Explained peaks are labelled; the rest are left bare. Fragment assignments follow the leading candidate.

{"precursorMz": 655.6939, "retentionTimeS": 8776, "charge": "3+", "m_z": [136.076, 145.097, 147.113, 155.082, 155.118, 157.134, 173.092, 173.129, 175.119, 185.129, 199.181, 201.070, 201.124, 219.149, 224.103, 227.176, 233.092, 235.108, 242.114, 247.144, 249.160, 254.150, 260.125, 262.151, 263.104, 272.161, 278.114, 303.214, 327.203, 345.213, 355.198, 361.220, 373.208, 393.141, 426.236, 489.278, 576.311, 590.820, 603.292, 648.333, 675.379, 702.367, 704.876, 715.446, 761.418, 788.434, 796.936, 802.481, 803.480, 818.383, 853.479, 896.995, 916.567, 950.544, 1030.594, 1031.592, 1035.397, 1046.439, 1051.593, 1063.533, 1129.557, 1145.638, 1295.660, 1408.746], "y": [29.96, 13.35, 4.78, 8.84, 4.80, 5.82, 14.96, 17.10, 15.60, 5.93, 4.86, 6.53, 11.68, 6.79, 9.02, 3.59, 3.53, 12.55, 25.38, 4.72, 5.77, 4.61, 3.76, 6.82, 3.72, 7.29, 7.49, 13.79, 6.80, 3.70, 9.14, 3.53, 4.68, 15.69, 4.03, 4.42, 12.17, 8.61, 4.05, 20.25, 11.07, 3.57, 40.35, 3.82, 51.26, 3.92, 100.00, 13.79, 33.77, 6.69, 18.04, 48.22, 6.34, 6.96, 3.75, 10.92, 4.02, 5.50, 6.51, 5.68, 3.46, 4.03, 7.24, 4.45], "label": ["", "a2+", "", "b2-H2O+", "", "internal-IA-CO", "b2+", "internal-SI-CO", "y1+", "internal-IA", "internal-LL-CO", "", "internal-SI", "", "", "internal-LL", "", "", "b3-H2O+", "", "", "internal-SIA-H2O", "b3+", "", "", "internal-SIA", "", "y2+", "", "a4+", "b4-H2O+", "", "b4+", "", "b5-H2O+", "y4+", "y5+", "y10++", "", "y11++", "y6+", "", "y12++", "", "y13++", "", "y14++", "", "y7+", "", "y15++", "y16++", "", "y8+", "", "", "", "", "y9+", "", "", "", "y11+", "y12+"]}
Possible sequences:
  ATSIALLDETFKVSGEKR: 99%
Formula: C86H145N23O29 | Error: +1.0 ppm | Bond coverage: 15 of 17 | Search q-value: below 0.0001

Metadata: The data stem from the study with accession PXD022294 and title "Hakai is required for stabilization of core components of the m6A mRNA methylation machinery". Sample origin: Drosophila melanogaster. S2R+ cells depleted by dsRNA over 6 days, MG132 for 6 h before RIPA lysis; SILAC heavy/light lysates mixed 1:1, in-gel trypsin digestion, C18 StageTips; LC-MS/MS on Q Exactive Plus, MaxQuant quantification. Sample conditions: strain: S2R+; material: cells; genotype: control knockdown (lacZ dsRNA). The proteins underwent trypsin digestion. Instrument and fragmentation method: Q Exactive Plus, HCD.